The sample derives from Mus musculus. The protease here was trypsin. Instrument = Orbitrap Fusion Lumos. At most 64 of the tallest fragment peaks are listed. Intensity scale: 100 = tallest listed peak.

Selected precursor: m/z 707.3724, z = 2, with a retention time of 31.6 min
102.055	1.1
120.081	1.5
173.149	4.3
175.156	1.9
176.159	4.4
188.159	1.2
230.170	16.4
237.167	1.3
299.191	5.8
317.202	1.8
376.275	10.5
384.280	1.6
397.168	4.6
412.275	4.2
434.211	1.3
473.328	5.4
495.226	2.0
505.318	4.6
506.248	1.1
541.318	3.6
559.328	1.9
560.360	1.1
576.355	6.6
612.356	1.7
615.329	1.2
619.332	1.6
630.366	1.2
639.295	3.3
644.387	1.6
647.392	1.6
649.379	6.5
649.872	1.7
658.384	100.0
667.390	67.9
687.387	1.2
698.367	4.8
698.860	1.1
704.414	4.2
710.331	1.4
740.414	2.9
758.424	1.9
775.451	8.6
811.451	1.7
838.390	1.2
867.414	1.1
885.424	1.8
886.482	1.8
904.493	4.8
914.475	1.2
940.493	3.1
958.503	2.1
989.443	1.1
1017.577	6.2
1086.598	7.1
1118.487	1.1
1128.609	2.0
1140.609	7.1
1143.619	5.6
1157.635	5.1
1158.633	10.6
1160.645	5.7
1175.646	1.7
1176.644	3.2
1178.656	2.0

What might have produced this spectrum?
(+229.16)-S(+79.97)LEAQAEK(+229.16)
Est. probability: 0.99
Other contenders: none in contention

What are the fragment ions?
  102.055 imm(E)
  230.170 intact tag
  376.275 y1+
  397.168 b1+
  412.275 b2-H3PO4+
  505.318 y2+
  541.318 b3-H3PO4+
  559.328 y3-NH3+
  576.355 y3+
  612.356 b4-H3PO4+
  639.295 b3+
  658.384 parent-H3PO4++
  687.387 y4-NH3+
  698.367 parent-H2O++
  698.860 parent-NH3++
  704.414 y4+
  710.331 b4+
  740.414 b5-H3PO4+
  758.424 y5-NH3+
  775.451 y5+
  811.451 b6-H3PO4+
  838.390 b5+
  886.482 y6-H2O+
  904.493 y6+
  940.493 b7-H3PO4+
  1017.577 y7+

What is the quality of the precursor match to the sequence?
The calculated m/z comes out at 707.3732, for an error of -1.1 ppm.

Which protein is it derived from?
Tropomyosin alpha-3 chain (Tpm3, P21107), residues 207 to 214 (other genes whose proteins hold it: 1).

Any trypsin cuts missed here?
The peptide contains none.